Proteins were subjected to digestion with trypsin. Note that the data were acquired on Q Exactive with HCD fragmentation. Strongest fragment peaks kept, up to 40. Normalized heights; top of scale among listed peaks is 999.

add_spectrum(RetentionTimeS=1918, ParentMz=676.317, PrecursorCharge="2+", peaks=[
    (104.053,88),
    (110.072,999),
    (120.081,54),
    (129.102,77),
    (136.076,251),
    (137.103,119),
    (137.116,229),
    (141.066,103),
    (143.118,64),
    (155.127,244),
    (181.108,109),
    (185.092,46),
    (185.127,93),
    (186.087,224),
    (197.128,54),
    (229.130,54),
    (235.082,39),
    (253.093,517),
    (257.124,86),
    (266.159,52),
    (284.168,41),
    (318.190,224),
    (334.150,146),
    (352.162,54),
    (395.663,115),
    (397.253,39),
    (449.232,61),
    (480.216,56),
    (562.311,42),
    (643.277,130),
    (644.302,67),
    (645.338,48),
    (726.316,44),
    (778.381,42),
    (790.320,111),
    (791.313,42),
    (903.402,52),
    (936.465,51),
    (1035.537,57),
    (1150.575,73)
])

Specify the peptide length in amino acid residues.
Length: 11 residues.

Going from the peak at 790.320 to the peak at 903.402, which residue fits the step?
The observed gap, 113.082, agrees with the residue mass of leucine or isoleucine (L/I), 113.084.

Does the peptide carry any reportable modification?
Yes. To report: oxidation on M7 and a heavy SILAC label on K11.

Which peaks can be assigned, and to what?
155.13 -> y1 +K[Label:13C(6)15N(2)]; 318.19 -> y2 +Y; 449.23 -> y3 +M; 562.31 -> y4 +L; 253.09 -> b2 +HD; 352.16 -> b3 +V; 480.22 -> b5 +GA; 643.28 -> b6 +Y; 790.32 -> b7 +M[Oxidation]; 395.66 -> b7++; 903.40 -> b8 +L; 137.12 -> y1-H2O; 1035.54 -> y9-CH4SO; 1150.58 -> y10-CH4SO; 235.08 -> b2-H2O; 334.15 -> b3-H2O; 726.32 -> b7-CH4SO; 104.05 -> Imm-M; 110.07 -> Imm-H; 136.08 -> Imm-Y

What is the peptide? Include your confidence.
HDVGAYM[Oxidation]LMYK[Label:13C(6)15N(2)]
Est. probability: 0.99

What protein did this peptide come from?
DNA-dependent protein kinase catalytic subunit (PRKDC, P78527), residues 3850 to 3860.

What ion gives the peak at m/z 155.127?
The ion y1 gives the peak at m/z 155.127; it corresponds to the last residue (K), charge 1+.